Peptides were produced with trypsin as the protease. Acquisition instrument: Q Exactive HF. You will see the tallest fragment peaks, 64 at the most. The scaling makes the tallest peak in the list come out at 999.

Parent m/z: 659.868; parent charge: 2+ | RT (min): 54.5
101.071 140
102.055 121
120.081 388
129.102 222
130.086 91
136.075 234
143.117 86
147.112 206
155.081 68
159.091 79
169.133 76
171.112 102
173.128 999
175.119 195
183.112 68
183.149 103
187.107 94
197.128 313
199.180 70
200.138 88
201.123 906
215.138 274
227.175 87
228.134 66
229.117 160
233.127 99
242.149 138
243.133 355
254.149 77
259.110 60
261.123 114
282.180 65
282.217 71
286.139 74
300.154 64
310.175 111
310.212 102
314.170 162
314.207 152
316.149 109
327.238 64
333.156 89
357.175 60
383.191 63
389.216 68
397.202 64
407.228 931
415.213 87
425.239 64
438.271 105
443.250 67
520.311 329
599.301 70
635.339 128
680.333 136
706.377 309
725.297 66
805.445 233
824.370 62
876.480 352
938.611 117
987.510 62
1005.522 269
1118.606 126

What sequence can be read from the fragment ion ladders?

Precursor m/z 659.868, charge 2+, neutral mass 1317.721 Da.

Stepping through the y ions from the C-terminus, beginning from water plus a proton (19.018):
y1 147.112: +128.094 = K
y2 310.175: +163.063 = Y
y3 407.228: +97.053 = P
y4 520.311: +113.083 = L/I
y5 635.339: +115.028 = perhaps D
y6 706.377: +71.038 = A
y7 805.445: +99.068 = V
y8 876.480: +71.035 = A
y9 1005.522: +129.042 = perhaps E
y10 1118.606: +113.084 = L/I
Step from the last y ion to MH+: 200.12 = a mass that would fit L/I + S, or T + V

b ions in order from the N-terminus, measured from a proton (1.007):
b2 201.123: +200.116 = a mass that would fit L/I + S, or T + V
b3 314.207: +113.084 = L/I
b4 443.250: +129.043 = perhaps E

These steps get as far as <gap 200.116>L<gap 129.043>AVA<gap 115.028>LPYK, leaving the gaps open. Any L could be I.

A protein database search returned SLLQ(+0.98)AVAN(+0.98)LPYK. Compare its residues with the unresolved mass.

- SL: calculated 200.116, observed 200.116
- Q(+0.98): calculated 129.043, observed 129.043
- N(+0.98): calculated 115.027, observed 115.028
Total: 1317.718 Da calculated, 1317.721 Da from the precursor.

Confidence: 0.99
What each peak is: 147.112 -> y1, 310.175 -> y2, 407.228 -> y3, 520.311 -> y4, 635.339 -> y5, 706.377 -> y6, 805.445 -> y7, 876.480 -> y8, 1005.522 -> y9, 1118.606 -> y10, 201.123 -> b2, 314.207 -> b3, 443.250 -> b4, 129.102 -> y1-H2O, 130.086 -> y1-NH3, 389.216 -> y3-H2O, 183.112 -> b2-H2O, 425.239 -> b4-H2O, 173.128 -> a2, 143.117 -> int AV-CO, 171.112 -> int AV, 199.180 -> int LL-CO, 215.138 -> int LQ(+0.98)-CO, 227.175 -> int LL, 229.117 -> int N(+0.98)L, 233.127 -> int PY-CO, 242.149 -> int AVA, 243.133 -> int LQ(+0.98), 261.123 -> int PY, 286.139 -> int VAN(+0.98), 300.154 -> int Q(+0.98)AV, 314.170 -> int LQ(+0.98)A, 357.175 -> int AVAN(+0.98), 136.075 -> Imm-Y